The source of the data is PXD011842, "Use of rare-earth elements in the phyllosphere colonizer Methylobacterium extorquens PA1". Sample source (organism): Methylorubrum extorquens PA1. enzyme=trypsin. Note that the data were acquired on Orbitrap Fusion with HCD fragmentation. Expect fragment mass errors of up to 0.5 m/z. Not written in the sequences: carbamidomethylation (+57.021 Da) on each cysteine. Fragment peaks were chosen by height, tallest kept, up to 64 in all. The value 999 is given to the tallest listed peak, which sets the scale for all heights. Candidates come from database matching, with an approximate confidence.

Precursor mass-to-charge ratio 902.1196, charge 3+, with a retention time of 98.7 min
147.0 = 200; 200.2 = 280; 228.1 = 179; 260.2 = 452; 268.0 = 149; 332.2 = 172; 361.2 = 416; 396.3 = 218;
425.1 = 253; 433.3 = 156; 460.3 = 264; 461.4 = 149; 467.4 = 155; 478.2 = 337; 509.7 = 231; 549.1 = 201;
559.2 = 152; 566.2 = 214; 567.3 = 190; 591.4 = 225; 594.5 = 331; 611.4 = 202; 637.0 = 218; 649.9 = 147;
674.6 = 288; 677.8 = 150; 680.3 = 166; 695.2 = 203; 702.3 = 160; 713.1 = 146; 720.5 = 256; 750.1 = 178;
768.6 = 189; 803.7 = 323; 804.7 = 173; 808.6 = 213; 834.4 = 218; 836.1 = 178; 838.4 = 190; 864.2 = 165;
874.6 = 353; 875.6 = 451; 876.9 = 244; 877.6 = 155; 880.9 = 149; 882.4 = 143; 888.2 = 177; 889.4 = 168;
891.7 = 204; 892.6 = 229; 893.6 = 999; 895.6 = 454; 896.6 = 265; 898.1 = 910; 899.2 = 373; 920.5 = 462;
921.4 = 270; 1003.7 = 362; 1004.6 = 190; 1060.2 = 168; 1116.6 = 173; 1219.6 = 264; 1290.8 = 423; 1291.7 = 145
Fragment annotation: 147.0 (y1 +K) | 260.2 (y2 +L) | 361.2 (y3 +T) | 674.6 (y6 +DVV) | 803.7 (y7 +E) | 874.6 (y8 +A) | 1003.7 (y9 +E) | 1219.6 (y11 +SE) | 1290.8 (y12 +A) | 478.2 (b4) | 591.4 (b5 +L) | 720.5 (b6 +E) | 920.5 (b8 +EA) | 1116.6 (b10 +PV) | 594.5 (b11²⁺ +A) | 702.3 (b6-H2O) | 460.3 (y4 or b4-H2O) | 804.7 (y7 M+1) | 921.4 (b8 M+1) | 1004.6 (y9 M+1) | 1291.7 (y12 M+1)
Peptide: FMQALEEAPVAQVASEEAEDVVTLK
Probability correct: 99%
Also possible: -
Formula: C118H190N28O42S; Monoisotopic mass: 2703.3313 Da; Precursor mass error: +2.1 ppm; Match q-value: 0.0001; Source protein: Fructose-1,6-bisphosphatase class 1 (fbp, A9W1C8); Position in protein: 77-101; Measured neutral mass: 2703.337 Da